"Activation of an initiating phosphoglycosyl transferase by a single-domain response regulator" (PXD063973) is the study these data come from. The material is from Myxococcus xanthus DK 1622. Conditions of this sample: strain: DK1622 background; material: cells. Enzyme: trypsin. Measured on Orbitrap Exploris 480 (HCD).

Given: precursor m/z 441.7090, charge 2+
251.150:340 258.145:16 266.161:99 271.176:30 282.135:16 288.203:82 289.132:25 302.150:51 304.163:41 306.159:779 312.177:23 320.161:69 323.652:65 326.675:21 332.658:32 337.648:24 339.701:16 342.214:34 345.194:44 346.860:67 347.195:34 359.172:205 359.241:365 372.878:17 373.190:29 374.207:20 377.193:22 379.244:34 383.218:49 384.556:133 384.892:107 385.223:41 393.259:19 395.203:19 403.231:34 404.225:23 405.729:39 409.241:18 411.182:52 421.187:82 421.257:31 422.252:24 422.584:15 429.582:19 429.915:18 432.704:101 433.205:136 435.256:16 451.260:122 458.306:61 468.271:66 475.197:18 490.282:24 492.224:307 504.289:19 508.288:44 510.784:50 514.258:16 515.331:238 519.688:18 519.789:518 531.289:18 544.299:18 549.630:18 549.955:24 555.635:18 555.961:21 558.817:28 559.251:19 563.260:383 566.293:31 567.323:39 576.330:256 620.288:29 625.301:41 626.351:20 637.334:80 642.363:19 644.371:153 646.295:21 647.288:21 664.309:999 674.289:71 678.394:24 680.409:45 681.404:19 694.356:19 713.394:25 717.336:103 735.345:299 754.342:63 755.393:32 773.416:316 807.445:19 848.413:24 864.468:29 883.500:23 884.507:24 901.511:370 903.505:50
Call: FATAADMR
Conf.: 99%
Alternative assignments: none close
Modified residues: none; Formula: C37H59N11O12S; Precursor error: -3.5 ppm; Explained intensity: 41%; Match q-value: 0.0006; Protein: Serine/threonine protein kinase (MXAN_1892, Q1DB36); Residues: 322-329; Protein's organism: Myxococcus xanthus; Neutral mass: 881.403 Da
Fragment ions: 282.135 is y5^2+, 289.132 is y2-NH3, 302.150 is b3-H2O, 306.159 is y2, 320.161 is b3, 323.652 is y6-H2O^2+, 332.658 is y6^2+, 359.172 is y7-H2O^2+, 373.190 is b4-H2O, 421.187 is y3, 432.704 is precursor-H2O^2+, 475.197 is y4-NH3, 492.224 is y4, 559.251 is b6-H2O, 563.260 is y5, 646.295 is y6-H2O, 647.288 is y6-NH3, 664.309 is y6, 717.336 is y7-H2O, 735.345 is y7